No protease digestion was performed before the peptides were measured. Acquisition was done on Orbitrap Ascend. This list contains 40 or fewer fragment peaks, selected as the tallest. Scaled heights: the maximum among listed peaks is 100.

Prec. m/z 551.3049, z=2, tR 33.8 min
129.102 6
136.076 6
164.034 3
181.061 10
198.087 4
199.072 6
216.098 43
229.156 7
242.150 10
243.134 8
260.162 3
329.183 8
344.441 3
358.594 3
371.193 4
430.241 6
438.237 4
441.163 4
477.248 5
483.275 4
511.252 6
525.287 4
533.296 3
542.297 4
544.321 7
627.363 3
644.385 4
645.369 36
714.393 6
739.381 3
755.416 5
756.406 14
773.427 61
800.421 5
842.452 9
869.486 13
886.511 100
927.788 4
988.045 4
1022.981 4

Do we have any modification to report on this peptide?
No.

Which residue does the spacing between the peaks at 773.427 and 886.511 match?
The two peaks differ by 113.084; this matches leucine or isoleucine (L/I), residue mass 113.084.

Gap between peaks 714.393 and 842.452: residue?
The separation is 128.059, consistent with glutamine (Q) at residue mass 128.059.

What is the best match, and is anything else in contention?
SQLQTRQQI, 99%

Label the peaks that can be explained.
y7+ at 886.511; y6+ at 773.427; b2+ at 216.098; y5+ at 645.369; y6-NH3+ at 756.406; y7-NH3+ at 869.486; y2-H2O+ at 242.150; b7+ at 842.452; b3+ at 329.183; y2-NH3+ at 243.134; y4+ at 544.321; b6+ at 714.393; b2-NH3+ at 199.072; b8-NH3++ at 477.248; y6-H2O+ at 755.416; y3-NH3+ at 371.193; b2-H2O+ at 198.087; precursor-H2O++ at 542.297; y5-H2O+ at 627.363; y2+ at 260.162

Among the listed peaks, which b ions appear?
b2, b3, b6 and b7.

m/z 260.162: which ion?
m/z 260.162 is y2+: the last 2 residues (QI), charge 1+.

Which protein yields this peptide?
Signal transducer and activator of transcription 3 (STAT3, P40763), residues 273 to 281.

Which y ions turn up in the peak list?
y2, y4, y5, y6 and y7.